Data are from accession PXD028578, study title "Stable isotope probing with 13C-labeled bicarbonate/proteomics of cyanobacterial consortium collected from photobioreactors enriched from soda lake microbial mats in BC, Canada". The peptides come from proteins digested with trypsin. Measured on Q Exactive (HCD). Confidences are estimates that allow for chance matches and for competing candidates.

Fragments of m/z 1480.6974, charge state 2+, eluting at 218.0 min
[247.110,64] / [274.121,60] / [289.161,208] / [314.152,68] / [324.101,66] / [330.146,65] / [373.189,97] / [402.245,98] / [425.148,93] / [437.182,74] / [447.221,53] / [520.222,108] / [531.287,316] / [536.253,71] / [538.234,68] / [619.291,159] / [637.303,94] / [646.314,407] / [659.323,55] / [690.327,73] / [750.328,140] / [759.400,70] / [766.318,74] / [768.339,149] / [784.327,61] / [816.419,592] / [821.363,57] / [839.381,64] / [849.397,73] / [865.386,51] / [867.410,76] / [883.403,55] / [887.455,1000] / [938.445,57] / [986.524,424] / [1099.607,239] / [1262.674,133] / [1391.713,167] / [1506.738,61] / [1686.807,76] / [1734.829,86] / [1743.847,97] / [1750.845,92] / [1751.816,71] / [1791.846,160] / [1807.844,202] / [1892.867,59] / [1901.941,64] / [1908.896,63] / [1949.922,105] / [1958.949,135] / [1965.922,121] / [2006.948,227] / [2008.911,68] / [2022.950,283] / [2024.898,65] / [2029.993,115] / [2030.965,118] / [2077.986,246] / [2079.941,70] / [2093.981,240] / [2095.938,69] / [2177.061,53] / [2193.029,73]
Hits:
#1 MVTYC[+57.0215]LVAGGTGPM[+15.9949]DEYLVAGIDEINR [strong, 95%]
Monoisotopic mass: 2959.3766 Da
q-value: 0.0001
Residues whose order the peaks leave open: M1-L6, G12-M14, N26-R27
Fragment annotation:
[247.110,64] = ? / [274.121,60] = int. C[+57.0215]L / [289.161,208] = y2 / [314.152,68] = b3-H2O / [324.101,66] = int. YC[+57.0215] / [330.146,65] = ? / [373.189,97] = int. C[+57.0215]LV / [402.245,98] = y3 / [425.148,93] = int. TYC[+57.0215] / [437.182,74] = int. YC[+57.0215]L / [447.221,53] = ? / [520.222,108] = ? / [531.287,316] = y4 / [536.253,71] = int. YC[+57.0215]LV / [538.234,68] = int. TYC[+57.0215]L / [619.291,159] = ? / [637.303,94] = ? / [646.314,407] = y5 / [659.323,55] = ? / [690.327,73] = ? / [750.328,140] = b6-H2O / [759.400,70] = y6 / [766.318,74] = ? / [768.339,149] = b6 / [784.327,61] = ? / [816.419,592] = y7 / [821.363,57] = ? / [839.381,64] = ? / [849.397,73] = b7-H2O / [865.386,51] = ? / [867.410,76] = b7 / [883.403,55] = ? / [887.455,1000] = y8 / [938.445,57] = b8 / [986.524,424] = y9 / [1099.607,239] = y10 / [1262.674,133] = y11 / [1391.713,167] = y12 / [1506.738,61] = y13 / [1686.807,76] = ? / [1734.829,86] = ? / [1743.847,97] = y16-CH4SO / [1750.845,92] = ? / [1751.816,71] = ? / [1791.846,160] = ? / [1807.844,202] = y16 / [1892.867,59] = ? / [1901.941,64] = ? / [1908.896,63] = y17 / [1949.922,105] = ? / [1958.949,135] = y19-CH4SO / [1965.922,121] = y18 / [2006.948,227] = ? / [2008.911,68] = ? / [2022.950,283] = y19 / [2024.898,65] = ? / [2029.993,115] = ? / [2030.965,118] = ? / [2077.986,246] = ? / [2079.941,70] = ? / [2093.981,240] = y20 / [2095.938,69] = ? / [2177.061,53] = ? / [2193.029,73] = y21